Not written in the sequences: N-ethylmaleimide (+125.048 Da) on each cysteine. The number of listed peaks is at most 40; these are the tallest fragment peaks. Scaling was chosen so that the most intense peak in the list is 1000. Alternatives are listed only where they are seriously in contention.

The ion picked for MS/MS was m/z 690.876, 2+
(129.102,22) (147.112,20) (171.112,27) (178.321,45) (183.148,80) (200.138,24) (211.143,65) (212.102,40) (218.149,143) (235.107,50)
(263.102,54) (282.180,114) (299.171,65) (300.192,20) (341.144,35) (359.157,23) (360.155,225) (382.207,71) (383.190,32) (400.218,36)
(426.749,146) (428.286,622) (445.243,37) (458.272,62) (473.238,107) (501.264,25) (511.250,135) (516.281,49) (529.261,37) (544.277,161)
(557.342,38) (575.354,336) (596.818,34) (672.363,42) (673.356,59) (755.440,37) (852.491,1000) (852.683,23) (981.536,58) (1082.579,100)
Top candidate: AVQTEPPTVPVSR
Probability correct: 99%
Modifications: none
Formula: C60H101N17O20
Cleavages seen: 7 of 12
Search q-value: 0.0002
Precursor neutral mass: 1379.737 Da
Fragment ions:
mz,ion
852.491,y8
426.749,y8²⁺
511.250,b5-H2O
1082.579,y10
382.207,b4-H2O
299.171,b3
458.272,y4
981.536,y9
557.342,y5
755.440,y7
529.261,b5
400.218,b4
341.144,int. QTE-H2O
596.818,y11-H2O²⁺
383.190,b4-NH3
171.112,b2
501.264,a5
359.157,int. QTE

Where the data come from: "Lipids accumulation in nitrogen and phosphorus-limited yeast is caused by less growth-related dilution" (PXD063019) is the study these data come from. The study covers Yarrowia lipolytica and Rhodotorula toruloides. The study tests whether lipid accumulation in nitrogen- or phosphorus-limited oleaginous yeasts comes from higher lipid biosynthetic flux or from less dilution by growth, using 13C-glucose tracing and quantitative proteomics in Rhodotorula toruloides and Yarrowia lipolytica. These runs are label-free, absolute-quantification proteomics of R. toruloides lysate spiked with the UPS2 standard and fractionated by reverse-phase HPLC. Recorded for this sample: strain: IFO0880; material: cells; method: label-free data-dependent acquisition, Orbitrap Fusion Lumos. Digestion protease: trypsin. Method used for fragmentation: HCD.